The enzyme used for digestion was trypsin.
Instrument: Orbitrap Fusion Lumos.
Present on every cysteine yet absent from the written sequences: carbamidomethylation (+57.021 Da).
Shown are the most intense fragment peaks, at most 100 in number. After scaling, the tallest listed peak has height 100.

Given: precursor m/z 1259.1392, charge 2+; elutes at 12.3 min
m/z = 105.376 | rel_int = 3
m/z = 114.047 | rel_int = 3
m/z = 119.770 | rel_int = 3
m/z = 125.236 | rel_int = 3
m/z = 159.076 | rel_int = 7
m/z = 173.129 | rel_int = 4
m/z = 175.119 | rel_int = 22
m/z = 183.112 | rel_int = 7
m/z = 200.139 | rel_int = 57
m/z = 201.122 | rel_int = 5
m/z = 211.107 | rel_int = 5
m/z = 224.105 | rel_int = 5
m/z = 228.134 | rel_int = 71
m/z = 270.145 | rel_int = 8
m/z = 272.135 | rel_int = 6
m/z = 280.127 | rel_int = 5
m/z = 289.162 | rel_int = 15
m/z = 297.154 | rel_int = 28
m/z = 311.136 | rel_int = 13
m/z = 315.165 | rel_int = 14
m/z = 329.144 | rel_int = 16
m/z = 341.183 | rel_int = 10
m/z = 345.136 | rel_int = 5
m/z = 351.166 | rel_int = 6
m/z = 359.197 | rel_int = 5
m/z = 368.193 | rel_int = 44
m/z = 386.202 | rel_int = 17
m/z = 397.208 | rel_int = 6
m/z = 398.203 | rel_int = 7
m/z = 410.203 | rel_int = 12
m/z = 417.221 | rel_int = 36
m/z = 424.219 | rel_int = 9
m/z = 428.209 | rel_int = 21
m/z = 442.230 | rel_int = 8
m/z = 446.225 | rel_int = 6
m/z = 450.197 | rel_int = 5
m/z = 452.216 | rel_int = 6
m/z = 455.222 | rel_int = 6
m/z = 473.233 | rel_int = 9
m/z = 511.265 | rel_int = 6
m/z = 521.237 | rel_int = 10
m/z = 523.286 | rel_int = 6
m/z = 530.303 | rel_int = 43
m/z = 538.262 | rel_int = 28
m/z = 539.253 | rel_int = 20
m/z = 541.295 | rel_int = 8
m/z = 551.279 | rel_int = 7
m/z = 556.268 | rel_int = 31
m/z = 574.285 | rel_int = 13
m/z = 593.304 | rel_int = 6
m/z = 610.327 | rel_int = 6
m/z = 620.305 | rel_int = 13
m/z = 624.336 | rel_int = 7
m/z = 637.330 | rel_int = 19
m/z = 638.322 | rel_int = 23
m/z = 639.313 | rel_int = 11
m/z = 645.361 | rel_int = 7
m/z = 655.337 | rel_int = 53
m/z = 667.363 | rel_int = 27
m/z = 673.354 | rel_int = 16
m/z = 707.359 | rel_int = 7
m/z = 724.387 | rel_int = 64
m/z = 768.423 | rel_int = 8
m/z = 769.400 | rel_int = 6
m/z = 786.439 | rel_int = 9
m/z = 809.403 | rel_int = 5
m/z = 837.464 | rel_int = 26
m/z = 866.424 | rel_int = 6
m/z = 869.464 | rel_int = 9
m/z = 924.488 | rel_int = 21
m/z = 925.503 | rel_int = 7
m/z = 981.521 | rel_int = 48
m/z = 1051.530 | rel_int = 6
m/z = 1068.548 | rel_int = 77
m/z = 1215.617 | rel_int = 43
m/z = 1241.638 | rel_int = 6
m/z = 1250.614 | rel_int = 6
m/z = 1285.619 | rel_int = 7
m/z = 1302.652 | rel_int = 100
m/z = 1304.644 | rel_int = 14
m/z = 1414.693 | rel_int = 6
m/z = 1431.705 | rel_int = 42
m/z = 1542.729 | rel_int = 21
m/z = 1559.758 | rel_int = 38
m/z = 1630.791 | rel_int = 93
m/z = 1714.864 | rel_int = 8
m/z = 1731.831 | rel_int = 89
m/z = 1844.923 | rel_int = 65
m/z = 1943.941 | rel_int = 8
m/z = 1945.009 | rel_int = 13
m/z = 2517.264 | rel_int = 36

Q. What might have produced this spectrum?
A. NLSASTVLTAQESFSGSLGHLQNR
Probability correct: 0.99
Alternative assignments: -

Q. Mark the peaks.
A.
  1302.652 b13
  1630.791 y15
  1731.831 y16
  1068.548 y10
  228.134 b2
  1844.923 y17
  724.387 y6
  200.139 a2
  655.337 b7-18
  981.521 y9
  368.193 b4-18
  1215.617 b12
  530.303 y4
  1431.705 y13
  1559.758 y14
  2517.264 precursor
  417.221 y3
  556.268 b6-18
  297.154 b3-18
  667.363 y5
  837.464 y7
  175.119 y1
  1542.729 y14-17
  924.488 y8
  386.202 b4
  673.354 b7
  329.144 int(AQE)
  289.162 y2
  315.165 b3
  311.136 int(AQE-18)
  574.285 b6
  786.439 b8
  473.233 b5
  869.464 b9-18
  768.423 b8-18
  159.076 int(SA)
  707.359 y6-17
  1285.619 b13-17
  183.112 int(LS-18)
  272.135 y2-17
  1051.530 y10-17
  769.400 b8-17
  455.222 b5-18
  1250.614 precursor-17^2
  866.424 y16^2
  201.122 int(LS)
  211.107 b2-17
  173.129 int(LS-28)

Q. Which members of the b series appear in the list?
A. b2, b3, b4, b5, b6, b7, b8, b12 and b13.

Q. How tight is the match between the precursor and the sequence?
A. Taking 1259.1382 as the calculated m/z, the error equals +0.8 ppm.

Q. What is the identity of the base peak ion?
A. At m/z 1302.652 the ion is b13, which denotes the first 13 residues (NLSASTVLTAQES), charge 1+.